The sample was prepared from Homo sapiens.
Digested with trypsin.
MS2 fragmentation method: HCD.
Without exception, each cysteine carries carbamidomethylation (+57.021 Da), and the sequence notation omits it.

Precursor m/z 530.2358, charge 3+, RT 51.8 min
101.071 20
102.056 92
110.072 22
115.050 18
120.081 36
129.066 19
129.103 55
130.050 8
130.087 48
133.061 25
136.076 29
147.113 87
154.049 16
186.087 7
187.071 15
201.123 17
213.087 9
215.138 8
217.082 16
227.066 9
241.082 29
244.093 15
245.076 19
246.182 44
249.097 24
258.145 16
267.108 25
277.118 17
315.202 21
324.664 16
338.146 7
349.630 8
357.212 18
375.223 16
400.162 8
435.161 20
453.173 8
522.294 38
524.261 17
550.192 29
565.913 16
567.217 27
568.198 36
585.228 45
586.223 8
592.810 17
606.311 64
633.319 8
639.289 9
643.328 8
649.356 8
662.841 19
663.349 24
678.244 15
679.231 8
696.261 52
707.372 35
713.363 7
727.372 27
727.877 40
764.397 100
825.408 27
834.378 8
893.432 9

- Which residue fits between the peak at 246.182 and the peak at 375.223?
  The spacing of 129.041 matches glutamate (E), whose residue mass is 129.043.

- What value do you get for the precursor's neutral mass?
  Subtract 1.00728 from the m/z and multiply the result by 3: 1587.686 Da.

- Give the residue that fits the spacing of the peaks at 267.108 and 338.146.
  Delta = 71.038; match: alanine (A) (residue mass 71.037).

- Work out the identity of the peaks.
  147.113: y1 +K, 246.182: y2 +V, 375.223: y3 +E, 522.294: y4 +F, 707.372: y6 +GQ, 764.397: y7 +G, 893.432: y8 +E, 267.108: b2 +EH, 338.146: b3 +A, 453.173: b4 +D, 568.198: b5 +D, 696.261: b6 +Q, 129.103: y1-18, 130.087: y1-17, 357.212: y3-18, 633.319: y5-17, 249.097: b2-18, 435.161: b4-18, 550.192: b5-18, 678.244: b6-18, 679.231: b6-17, 102.056: a1, 115.050: int GG, 186.087: int GQ, 187.071: int AD, 244.093: int DQ, 277.118: int FE, 101.071: immonium Q, 110.072: immonium H, 120.081: immonium F

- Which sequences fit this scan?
  1. EHADDQEGGQFEVK - 0.99

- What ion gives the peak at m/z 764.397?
  m/z 764.397 corresponds to y7, i.e. the last 7 residues (GGQFEVK), charge 1+.

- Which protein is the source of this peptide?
  Microfibrillar-associated protein 3-like (MFAP3L, O75121), residues 328 to 341.

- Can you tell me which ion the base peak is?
  Assignment for m/z 764.397: y7, i.e. the last 7 residues (GGQFEVK), charge 1+.